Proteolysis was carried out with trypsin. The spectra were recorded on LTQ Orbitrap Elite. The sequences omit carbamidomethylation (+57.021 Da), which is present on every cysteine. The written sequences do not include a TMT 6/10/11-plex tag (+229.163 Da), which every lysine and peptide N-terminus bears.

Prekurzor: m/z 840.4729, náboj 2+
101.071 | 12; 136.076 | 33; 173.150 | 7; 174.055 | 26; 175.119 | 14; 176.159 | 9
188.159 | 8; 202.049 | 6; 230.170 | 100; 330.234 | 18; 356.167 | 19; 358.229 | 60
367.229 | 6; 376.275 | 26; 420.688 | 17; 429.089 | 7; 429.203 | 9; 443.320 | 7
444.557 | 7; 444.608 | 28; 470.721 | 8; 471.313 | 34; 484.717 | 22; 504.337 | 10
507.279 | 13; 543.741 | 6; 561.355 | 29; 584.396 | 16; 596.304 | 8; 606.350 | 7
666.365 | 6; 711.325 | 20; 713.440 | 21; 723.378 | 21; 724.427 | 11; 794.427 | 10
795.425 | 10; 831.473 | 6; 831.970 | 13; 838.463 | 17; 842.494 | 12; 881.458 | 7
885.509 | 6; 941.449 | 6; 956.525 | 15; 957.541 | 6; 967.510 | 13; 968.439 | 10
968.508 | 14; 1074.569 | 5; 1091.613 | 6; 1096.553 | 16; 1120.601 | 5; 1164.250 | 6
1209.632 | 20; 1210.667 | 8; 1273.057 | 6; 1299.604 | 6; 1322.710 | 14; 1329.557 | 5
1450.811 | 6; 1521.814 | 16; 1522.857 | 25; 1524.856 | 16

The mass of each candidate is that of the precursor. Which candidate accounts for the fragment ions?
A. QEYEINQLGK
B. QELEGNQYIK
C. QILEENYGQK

Choose C, QILEENYGQK. Per candidate, the matched b and y ions number 3 for A, 3 for B and 15 for C.

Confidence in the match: secure
Assigned peaks: 101.071 imm. Q, 136.076 imm. Y, 230.170 tag ion, 330.234 a(1)+, 358.229 b(1)+, 376.275 y(1)+, 443.320 a(2)+, 471.313 b(2)+, 504.337 y(2)+, 561.355 y(3)+, 584.396 b(3)+, 713.440 b(4)+, 724.427 y(4)+, 831.473 p-H2O++, 831.970 p-NH3++, 838.463 y(5)+, 842.494 b(5)+, 956.525 b(6)+, 967.510 y(6)+, 968.508 y(6)+ M+1, 1096.553 y(7)+, 1209.632 y(8)+, 1322.710 y(9)+